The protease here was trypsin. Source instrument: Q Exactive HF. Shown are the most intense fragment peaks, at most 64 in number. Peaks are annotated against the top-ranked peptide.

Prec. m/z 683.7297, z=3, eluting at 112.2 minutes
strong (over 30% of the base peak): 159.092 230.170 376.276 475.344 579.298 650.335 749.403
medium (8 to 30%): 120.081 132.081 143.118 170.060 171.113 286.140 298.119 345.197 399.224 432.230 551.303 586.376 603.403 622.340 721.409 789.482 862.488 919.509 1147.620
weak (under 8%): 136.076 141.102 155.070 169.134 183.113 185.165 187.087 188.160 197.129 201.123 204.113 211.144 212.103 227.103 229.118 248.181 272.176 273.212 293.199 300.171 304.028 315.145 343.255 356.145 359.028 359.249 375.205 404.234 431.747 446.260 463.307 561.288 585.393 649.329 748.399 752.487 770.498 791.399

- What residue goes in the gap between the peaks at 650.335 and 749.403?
  Here the gap is 99.068, a match for valine (V) with its residue mass of 99.068.

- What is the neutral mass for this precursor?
  Neutral mass = 3 × (m/z − 1.00728) = 2048.167 Da.

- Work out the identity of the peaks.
  376.276 = y(1); 475.344 = y(2); 603.403 = y(3); 789.482 = y(4); 345.197 = b(1); 432.230 = b(2); 579.298 = b(3); 650.335 = b(4); 749.403 = b(5); 862.488 = b(6); 919.509 = b(7); 1147.620 = b(9); 359.249 = y(1)-NH3; 585.393 = y(3)-H2O; 586.376 = y(3)-NH3; 561.288 = b(3)-H2O; 404.234 = a(2); 551.303 = a(3); 622.340 = a(4); 721.409 = a(5); 143.118 = int. AV-CO; 171.113 = int. AV; 201.123 = int. LD-CO; 229.118 = int. LD; 272.176 = int. LW-CO; 286.140 = int. GLD; 300.171 = int. LW; 315.145 = int. WQ; 399.224 = int. LGLD; 120.081 = immonium F; 159.092 = immonium W; 230.170 = intact tag

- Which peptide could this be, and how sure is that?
  (tmt)-DSFAVLGLDLWQVK(tmt) [very high]

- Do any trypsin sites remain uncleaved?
  No site was missed.

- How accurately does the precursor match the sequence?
  Against the calculated m/z of 683.7310, the error is -1.9 ppm.

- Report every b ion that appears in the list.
  b1, b2, b3, b4, b5, b6, b7 and b9.

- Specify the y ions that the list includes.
  y1, y2, y3 and y4.